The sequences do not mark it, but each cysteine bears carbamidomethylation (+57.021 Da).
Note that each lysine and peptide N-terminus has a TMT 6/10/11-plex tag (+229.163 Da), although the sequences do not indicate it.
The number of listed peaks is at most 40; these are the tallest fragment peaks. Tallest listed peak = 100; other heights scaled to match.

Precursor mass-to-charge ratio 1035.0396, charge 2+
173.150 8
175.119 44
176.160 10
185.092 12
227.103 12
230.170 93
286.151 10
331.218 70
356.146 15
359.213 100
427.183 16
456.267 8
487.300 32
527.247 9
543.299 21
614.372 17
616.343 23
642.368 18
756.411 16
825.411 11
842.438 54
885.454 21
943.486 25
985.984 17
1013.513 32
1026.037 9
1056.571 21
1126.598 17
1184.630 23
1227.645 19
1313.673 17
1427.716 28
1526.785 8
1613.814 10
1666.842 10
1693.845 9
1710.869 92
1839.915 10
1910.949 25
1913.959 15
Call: EPSVNEQLTPEEALQR (99%)
Modifications: only the fixed ones | Formula: C85[13C]4H146N23[15N]O32 | Monoisotopic mass: 2068.0640 Da | Matched intensity: 91% | Backbone bonds with an ion: 12 of 15 | Protein: Large ribosomal subunit protein mL41 (mRpL41, Q7JZM8) | Residues: 142-157 | Organism: Drosophila melanogaster | Precursor neutral mass: 2068.065 Da
Fragment ions:
175.119,y1
185.092,int. PS
227.103,int. PE
230.170,intact tag
286.151,y2-NH3
331.218,a1
356.146,int. PEE
359.213,b1
427.183,int. PEEA
456.267,b2
487.300,y4
527.247,int. PSVNE
543.299,b3
614.372,a4
616.343,y5
642.368,b4
756.411,b5
825.411,y7-NH3
842.438,y7
885.454,b6
943.486,y8
1013.513,b7
1026.037,parent-H2O^2
1056.571,y9
1126.598,b8
1184.630,y10
1227.645,b9
1313.673,y11
1427.716,y12
1526.785,y13
1613.814,y14
1693.845,y15-NH3
1710.869,y15

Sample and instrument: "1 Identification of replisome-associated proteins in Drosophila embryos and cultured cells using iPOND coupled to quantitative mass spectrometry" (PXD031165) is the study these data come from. The sample comes from Drosophila melanogaster. Experimental condition: extract: iPOND streptavidin pull-down of EdU-labelled nascent chromatin; multiplexed conditions: EdU pulse and thymidine chase replicates. Digestion protease: trypsin. Fragmentation: HCD.